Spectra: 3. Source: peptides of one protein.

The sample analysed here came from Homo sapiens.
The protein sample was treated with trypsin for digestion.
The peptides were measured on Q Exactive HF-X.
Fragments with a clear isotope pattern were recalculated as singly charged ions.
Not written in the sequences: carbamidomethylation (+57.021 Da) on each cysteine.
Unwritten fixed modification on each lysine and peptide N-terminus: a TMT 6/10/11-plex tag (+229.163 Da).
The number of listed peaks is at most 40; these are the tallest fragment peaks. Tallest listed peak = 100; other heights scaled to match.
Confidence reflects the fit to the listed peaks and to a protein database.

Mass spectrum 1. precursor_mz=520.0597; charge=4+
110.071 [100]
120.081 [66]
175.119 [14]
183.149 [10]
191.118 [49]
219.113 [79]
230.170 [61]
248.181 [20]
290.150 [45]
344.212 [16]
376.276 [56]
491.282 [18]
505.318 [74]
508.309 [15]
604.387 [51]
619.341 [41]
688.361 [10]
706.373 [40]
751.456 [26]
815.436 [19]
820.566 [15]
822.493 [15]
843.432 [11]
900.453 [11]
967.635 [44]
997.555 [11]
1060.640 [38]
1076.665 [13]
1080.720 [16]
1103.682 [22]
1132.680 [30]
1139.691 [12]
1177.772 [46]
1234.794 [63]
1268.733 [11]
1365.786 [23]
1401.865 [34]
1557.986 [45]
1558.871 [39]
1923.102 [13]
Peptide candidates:
1. NFQSHGPIFSKK	0.99
Annotated peaks:
ion	m/z
y1	376.276
y3	820.566
y4	967.635
y5	1080.720
y6	1177.772
y7	1234.794
b1	344.212
b2	491.282
b3	619.341
b4	706.373
b5	843.432
b6	900.453
b4-H2O	688.361
a5	815.436
imm H	110.071
imm F	120.081
whole tag	230.170

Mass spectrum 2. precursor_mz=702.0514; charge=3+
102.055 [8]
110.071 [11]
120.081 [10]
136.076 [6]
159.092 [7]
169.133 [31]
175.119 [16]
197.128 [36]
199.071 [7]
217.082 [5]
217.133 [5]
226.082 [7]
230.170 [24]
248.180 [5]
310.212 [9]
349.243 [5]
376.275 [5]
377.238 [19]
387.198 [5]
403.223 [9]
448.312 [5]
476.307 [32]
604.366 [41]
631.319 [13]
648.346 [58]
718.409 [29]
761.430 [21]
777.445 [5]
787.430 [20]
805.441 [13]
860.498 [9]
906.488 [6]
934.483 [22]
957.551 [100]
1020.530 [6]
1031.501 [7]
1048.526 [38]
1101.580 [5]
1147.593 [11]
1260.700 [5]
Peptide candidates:
1. FVQNSENVPVLPFTQR	0.99
Annotated peaks:
ion	m/z
y1	175.119
y5	648.346
y6	761.430
y7	860.498
y8	957.551
b1	377.238
b2	476.307
b3	604.366
b4	718.409
b5	805.441
b6	934.483
b7	1048.526
b8	1147.593
y3-NH3	387.198
y5-NH3	631.319
b5-H2O	787.430
b7-NH3	1031.501
a1	349.243
a2	448.312
a5	777.445
a6	906.488
a7	1020.530
internal VP-CO	169.133
internal VP	197.128
internal SE-H2O	199.071
internal SE	217.082
internal PVL	310.212
imm E	102.055
imm F	120.081
whole tag	230.170

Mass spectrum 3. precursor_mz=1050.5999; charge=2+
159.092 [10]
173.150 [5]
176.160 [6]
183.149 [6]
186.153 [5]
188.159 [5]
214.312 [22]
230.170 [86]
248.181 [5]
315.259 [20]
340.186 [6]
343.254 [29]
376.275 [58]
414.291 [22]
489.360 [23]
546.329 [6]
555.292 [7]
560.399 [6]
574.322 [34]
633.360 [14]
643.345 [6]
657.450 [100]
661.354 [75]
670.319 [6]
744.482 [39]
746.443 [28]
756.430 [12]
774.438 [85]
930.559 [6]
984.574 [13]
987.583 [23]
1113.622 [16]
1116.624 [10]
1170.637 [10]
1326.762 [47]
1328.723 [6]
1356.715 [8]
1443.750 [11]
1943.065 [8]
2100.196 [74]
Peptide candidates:
1. LACSLPLEGWSPALK	0.99
Annotated peaks:
ion	m/z
y1	376.275
y2	489.360
y3	560.399
y4	657.450
y5	744.482
y6	930.559
y7	987.583
y8	1116.624
y10	1326.762
b1	343.254
b2	414.291
b3	574.322
b4	661.354
b5	774.438
b7	984.574
b8	1113.622
b9	1170.637
b10	1356.715
b11	1443.750
b4-H2O	643.345
b5-H2O	756.430
a1	315.259
a3	546.329
a4	633.360
a5	746.443
a10	1328.723
p	2100.196
internal PLE	340.186
internal PLEGWS	670.319
imm W	159.092
whole tag	230.170

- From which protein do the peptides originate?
  Beta/gamma crystallin domain-containing protein 2 (CRYBG2, Q8N1P7).